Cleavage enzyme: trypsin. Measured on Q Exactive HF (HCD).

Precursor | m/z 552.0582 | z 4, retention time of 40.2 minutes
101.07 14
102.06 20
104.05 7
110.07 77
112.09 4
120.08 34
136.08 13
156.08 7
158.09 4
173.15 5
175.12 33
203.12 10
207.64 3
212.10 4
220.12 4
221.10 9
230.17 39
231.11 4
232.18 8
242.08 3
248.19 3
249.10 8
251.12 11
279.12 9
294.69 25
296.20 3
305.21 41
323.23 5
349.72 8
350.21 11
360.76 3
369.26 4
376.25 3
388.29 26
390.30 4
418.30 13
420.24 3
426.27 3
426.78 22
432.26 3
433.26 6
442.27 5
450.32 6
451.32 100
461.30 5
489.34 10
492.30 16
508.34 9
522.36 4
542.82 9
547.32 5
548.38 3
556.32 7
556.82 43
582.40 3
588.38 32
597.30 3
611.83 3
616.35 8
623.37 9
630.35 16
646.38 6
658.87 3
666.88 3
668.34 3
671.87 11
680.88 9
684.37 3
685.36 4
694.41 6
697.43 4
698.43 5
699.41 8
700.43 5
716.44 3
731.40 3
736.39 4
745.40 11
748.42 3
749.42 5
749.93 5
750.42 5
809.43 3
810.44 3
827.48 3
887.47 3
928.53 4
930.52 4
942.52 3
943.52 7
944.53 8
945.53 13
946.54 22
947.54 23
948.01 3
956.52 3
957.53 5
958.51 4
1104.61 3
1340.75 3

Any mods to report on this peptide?
Affirmative: a TMTpro tag on the N-terminus, a TMTpro tag on K1 and a TMTpro tag on K10.

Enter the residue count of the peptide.
Peptide length = 10 residues.

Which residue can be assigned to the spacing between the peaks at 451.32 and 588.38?
The match is histidine (H): gap 137.06, residue mass 137.06.

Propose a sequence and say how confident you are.
* [TMTpro]-K[TMTpro]DMEFTEQHK[TMTpro], 0.99

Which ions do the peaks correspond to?
451.32 y1 | 110.07 imm H | 556.82 b4++ | 305.21 cleaved tag | 120.08 imm F | 588.38 y2 | 294.69 y2++ | 947.54 y5 iso1 | 426.78 b2++ | 946.54 y5 | 102.06 imm E | 630.35 b5++ | 492.30 b3++ | 101.07 imm Q | 350.21 y3-NH3++ | 671.87 b6-H2O++ | 745.40 b7++ | 680.88 b6++ | 699.41 y3-NH3 | 104.05 imm M | 698.43 y3-H2O | 736.39 b7-H2O++ | 369.26 b1++ | 809.43 b8++ | 668.34 y8-H2O++ | 716.44 y3

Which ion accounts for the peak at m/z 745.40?
Peak m/z 745.40 -> b7++: the first 7 residues (KDMEFTE), charge 2+.